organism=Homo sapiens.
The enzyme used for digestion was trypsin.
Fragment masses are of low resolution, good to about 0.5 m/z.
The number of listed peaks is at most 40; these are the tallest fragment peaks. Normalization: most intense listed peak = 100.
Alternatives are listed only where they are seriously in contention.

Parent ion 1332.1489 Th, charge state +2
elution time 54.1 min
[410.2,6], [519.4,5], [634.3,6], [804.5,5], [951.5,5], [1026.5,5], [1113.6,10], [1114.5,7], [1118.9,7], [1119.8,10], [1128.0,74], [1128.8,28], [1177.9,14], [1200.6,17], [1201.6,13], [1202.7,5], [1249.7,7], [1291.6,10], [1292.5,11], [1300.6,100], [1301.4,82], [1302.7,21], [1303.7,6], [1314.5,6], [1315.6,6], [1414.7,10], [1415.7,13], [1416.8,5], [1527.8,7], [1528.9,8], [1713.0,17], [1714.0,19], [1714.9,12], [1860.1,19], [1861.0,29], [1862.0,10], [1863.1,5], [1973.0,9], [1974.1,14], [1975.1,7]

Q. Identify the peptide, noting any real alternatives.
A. M[Oxidation]YVPALIFGQLLTSSNYDDDEKK 0.99

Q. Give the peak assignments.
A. 410.2 b3, 519.4 y4, 634.3 y5, 804.5 b7, 951.5 b8, 1026.5 y8, 1113.6 y9, 1114.5 y9 iso1, 1119.8 b10-NH3, 1128.0 y20(2+), 1200.6 y10, 1201.6 y10 iso1, 1249.7 b11, 1414.7 y12, 1527.8 y13, 1528.9 y13 iso1, 1713.0 y15, 1714.0 y15 iso1, 1860.1 y16, 1973.0 y17

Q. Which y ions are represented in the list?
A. y4, y5, y8, y9, y10, y12, y13, y15, y16, y17 and y20.